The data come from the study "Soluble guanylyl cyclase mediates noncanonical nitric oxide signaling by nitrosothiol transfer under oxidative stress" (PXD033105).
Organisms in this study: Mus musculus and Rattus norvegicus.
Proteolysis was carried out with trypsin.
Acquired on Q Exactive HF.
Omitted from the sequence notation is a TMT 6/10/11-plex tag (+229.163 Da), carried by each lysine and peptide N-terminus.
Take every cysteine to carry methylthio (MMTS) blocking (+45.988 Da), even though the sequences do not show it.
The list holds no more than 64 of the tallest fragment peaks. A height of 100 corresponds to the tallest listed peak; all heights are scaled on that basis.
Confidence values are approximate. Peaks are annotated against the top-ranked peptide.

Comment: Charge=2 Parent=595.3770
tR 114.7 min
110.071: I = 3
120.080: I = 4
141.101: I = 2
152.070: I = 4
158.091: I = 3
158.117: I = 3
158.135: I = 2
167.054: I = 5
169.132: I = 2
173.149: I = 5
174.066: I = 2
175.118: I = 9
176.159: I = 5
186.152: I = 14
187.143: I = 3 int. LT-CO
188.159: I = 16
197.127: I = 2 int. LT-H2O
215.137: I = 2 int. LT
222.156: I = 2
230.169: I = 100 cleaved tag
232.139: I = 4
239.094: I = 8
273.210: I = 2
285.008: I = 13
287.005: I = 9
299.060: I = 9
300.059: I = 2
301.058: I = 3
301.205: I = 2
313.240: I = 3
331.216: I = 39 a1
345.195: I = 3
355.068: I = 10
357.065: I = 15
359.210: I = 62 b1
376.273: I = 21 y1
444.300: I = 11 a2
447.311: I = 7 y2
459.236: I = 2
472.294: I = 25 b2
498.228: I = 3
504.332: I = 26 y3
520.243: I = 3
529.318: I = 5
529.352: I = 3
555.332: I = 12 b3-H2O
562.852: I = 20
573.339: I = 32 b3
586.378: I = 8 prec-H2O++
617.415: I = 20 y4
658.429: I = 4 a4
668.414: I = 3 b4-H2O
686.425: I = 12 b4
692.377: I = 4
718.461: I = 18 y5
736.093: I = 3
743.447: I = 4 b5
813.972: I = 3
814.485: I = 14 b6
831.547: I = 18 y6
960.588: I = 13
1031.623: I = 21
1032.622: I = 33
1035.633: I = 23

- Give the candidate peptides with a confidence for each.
  ELTIGAK
Posterior probability: 0.99
Could also be: nothing close

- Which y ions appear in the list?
  y1, y2, y3, y4, y5 and y6.

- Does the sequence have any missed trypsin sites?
  No.

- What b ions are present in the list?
  b1, b2, b3, b4, b5 and b6.